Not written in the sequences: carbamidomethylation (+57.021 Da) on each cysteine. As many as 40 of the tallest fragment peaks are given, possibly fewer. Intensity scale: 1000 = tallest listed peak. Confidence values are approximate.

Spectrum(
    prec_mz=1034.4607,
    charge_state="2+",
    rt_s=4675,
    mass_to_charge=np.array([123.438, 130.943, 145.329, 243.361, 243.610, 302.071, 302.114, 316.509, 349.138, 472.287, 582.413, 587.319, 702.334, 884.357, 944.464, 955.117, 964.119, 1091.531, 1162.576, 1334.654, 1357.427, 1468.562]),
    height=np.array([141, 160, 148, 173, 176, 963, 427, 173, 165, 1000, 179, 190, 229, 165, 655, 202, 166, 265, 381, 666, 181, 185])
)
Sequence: DGGGGSSSETAAFEIDDPISR
Estimated confidence: 90%
Molecular formula: C84H130N24O37; Precursor error: +1.9 ppm; Matched intensity: 48%; Bond coverage: 7 of 20; Stretches of unproven order: D1-E9, T10-A11, E14-I15, P18-R21
Fragment assignments: [(472.287, "y4"), (587.319, "y5"), (702.334, "y6"), (944.464, "y8"), (1091.531, "y9"), (1162.576, "y10"), (1334.654, "y12")]

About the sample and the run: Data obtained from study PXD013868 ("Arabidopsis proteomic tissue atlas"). Organism(s): Arabidopsis thaliana. Experimental condition: strain: Columbia-0; genotype: wild type. The proteins underwent trypsin digestion. Spectra were acquired by HCD fragmentation; the instrument was Q Exactive HF.